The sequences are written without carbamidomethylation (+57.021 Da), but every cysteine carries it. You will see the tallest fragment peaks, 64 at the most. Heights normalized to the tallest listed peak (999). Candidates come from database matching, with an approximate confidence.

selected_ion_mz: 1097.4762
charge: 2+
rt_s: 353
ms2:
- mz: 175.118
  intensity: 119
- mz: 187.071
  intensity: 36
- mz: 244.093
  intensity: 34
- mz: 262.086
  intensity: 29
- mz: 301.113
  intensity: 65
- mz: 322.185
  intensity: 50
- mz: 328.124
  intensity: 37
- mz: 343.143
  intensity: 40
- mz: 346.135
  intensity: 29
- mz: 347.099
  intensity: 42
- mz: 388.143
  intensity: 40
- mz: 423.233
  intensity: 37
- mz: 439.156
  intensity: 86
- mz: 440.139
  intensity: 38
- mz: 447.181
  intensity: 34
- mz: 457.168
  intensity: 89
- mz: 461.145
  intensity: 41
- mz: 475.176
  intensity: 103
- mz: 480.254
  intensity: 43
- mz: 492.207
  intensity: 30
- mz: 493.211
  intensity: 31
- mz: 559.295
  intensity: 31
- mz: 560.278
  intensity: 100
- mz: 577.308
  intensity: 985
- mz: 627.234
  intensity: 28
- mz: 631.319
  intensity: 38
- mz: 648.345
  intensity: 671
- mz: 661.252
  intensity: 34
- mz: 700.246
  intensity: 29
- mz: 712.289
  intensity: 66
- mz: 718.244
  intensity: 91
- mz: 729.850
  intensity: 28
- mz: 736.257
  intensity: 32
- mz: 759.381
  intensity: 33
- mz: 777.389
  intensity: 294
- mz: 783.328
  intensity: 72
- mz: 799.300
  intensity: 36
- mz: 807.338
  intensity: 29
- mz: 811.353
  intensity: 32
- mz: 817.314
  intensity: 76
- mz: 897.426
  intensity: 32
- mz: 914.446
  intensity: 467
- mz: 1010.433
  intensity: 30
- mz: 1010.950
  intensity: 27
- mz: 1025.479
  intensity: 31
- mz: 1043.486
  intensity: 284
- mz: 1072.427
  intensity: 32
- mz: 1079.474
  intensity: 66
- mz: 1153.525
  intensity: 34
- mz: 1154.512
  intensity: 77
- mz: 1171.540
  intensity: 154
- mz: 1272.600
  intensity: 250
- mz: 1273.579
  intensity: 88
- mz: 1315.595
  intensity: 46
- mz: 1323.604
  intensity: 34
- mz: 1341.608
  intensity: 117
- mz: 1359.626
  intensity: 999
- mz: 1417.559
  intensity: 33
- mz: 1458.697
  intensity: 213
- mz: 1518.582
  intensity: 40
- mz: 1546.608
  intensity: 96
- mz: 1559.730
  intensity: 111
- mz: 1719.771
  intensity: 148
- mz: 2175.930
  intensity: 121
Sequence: SSGGGECTVSTQEHEAPGTFR
Reliability: almost certain
Modifications: only the fixed ones
Monoisotopic mass: 2192.9393 Da
Bond coverage: 16 of 20
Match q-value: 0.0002
Measured neutral mass: 2192.938 Da
Order not shown by the fragments: S1-G5
Explained peaks: y1 (175.118); internal GE (187.071); internal GGE (244.093); internal CT (262.086); internal GGGE (301.113); y2 (322.185); b5-H2O (328.124); b5 (346.135); internal GEC (347.099); y3 (423.233); a6 (447.181); b6-H2O (457.168); b6 (475.176); y4 (480.254); y5-H2O (559.295); y5-NH3 (560.278); y5 (577.308); y6-NH3 (631.319); y6 (648.345); b8-H2O (718.244); y13²⁺ (729.850); b8 (736.257); y7-H2O (759.381); y7 (777.389); b9-H2O (817.314); y8-NH3 (897.426); y8 (914.446); y9-H2O (1025.479); y9 (1043.486); y10-H2O (1153.525); y10-NH3 (1154.512); y10 (1171.540); y11 (1272.600); y12-H2O (1341.608); y12 (1359.626); b14 (1417.559); y13 (1458.697); b15 (1546.608); y14 (1559.730); y15 (1719.771)

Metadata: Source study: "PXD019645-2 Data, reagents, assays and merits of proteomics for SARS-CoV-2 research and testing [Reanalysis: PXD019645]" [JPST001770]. The digesting enzyme was trypsin. The instrument in this experiment was Orbitrap Fusion Lumos.